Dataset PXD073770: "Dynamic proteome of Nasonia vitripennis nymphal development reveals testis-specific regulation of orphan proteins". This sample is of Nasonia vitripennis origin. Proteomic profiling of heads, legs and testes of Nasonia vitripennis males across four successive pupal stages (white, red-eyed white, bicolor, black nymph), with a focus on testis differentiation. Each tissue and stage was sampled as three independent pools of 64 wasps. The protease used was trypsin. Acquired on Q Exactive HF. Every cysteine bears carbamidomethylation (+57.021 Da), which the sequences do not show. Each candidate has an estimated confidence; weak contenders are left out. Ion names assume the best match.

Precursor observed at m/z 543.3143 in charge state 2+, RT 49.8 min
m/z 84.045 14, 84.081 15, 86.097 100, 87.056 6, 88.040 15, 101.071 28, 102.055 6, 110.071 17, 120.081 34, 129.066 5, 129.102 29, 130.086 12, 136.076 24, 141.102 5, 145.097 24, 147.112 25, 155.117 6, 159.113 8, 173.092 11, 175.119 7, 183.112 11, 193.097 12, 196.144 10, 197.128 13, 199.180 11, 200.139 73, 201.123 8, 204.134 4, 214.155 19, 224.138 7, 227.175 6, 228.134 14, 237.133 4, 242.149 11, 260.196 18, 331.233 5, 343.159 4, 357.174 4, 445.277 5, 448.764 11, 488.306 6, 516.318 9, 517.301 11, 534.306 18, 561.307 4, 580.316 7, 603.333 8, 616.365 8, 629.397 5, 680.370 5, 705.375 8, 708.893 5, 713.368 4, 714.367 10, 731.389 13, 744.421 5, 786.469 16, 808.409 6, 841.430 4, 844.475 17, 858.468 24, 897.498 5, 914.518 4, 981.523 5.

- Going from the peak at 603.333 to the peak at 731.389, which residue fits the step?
  Spacing 128.056 -> glutamine (Q), residue mass 128.059.

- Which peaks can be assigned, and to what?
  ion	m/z
y1 +K	147.112
y2 +L	260.196
y4 +VE	488.306
y5 +D	603.333
y6 +Q	731.389
y7 +I	844.475
b2 +QI	242.149
y1-H2O	129.102
y1-NH3	130.086
y6-NH3	714.367
b2-H2O	224.138
b7-H2O	808.409
a1	101.071
a2	214.155
parent-H2O++	534.306
internal QDV	343.159
internal IQD	357.174
Imm-E-H2O	84.045
Imm-K-NH3	84.081
Imm-L/I	86.097
Imm-D	88.040
Imm-E	102.055

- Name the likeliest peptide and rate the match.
  QIIQDVELK, 0.99
Likely also present: NINDLAANIK (2+), giving b2 228.134, y4 445.277, y6 629.397, y7 744.421, y8 858.468